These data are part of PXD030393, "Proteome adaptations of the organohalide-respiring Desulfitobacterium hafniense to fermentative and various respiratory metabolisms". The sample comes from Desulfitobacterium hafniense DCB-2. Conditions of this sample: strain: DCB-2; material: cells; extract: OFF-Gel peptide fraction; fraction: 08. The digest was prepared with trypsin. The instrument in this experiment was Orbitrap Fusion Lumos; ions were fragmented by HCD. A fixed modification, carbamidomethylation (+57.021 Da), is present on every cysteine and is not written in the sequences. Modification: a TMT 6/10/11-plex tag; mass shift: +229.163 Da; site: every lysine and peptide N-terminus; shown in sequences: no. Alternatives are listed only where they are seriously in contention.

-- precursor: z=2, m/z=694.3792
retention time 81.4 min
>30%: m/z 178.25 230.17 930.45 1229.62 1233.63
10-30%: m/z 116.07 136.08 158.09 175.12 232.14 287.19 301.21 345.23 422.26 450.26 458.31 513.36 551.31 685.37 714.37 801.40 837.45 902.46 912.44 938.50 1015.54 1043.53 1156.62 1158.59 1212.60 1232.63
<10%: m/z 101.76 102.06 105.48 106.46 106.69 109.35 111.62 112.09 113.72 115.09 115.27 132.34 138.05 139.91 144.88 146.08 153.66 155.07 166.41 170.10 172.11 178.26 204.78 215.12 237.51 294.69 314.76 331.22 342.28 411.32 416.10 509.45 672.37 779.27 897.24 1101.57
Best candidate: GYTYSEIIGR
How sure: secure
Molecular formula: C60[13C]4H99N14[15N]O19 | Theoretical neutral mass: 1386.7346 Da | Precursor error: +6.6 ppm | Bonds covered: 9 of 9 | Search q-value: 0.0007 | Protein match: Putative Se/S carrier protein-like domain-containing protein (Dhaf_3909, B8FSD6) | Protein's organism: Desulfitobacterium hafniense | Neutral mass: 1386.744 Da | Order taken from the database: none
Assignments: 102.06 imm(E); 112.09 imm(R-NH3); 136.08 imm(Y); 158.09 y1-NH3+; 175.12 y1+; 215.12 y2-NH3+; 230.17 cleaved tag; 232.14 y2+; 287.19 b1+; 345.23 y3+; 422.26 a2+; 450.26 b2+; 458.31 y4+; 551.31 b3+; 685.37 prec-H2O++; 714.37 b4+; 801.40 b5+; 837.45 y7+; 902.46 a6+; 912.44 b6-H2O+; 930.45 b6+; 938.50 y8+; 1015.54 a7+; 1043.53 b7+; 1101.57 y9+; 1156.62 b8+